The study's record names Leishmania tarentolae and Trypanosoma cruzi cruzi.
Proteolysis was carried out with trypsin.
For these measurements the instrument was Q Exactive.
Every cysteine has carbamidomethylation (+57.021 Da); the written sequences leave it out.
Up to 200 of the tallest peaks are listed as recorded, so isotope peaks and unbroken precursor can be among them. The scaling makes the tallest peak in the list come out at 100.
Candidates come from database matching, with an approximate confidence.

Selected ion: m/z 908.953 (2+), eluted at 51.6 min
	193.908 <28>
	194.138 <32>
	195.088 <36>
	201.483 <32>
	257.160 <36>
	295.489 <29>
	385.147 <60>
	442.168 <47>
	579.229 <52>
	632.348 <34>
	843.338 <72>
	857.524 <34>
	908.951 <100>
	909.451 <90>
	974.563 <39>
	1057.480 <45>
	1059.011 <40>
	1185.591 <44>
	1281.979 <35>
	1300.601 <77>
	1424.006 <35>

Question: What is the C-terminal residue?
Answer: Aspartate (D)

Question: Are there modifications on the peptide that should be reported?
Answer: Nope.

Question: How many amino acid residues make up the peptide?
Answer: Length: 15 residues.

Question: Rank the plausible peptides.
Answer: IFQKDKTLYTHGHND
How sure: 99%
Runners-up: none in contention

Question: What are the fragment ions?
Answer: y3 at 385.147; y4 at 442.168; y5 at 579.229; y7 at 843.338; y9 at 1057.480; y10 at 1185.591; y11 at 1300.601; b5 at 632.348; b8 at 974.563; parent 2+ at 908.951; internal HG at 195.088; internal QK at 257.160; parent 2+ iso1 at 909.451

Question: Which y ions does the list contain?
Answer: y3, y4, y5, y7, y9, y10 and y11.

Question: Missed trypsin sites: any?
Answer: Missed after K4 and K6; count 2.

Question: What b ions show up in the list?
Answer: b5 and b8.

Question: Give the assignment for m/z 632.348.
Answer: m/z 632.348, ion b5, the first 5 residues (IFQKD), charge 1+.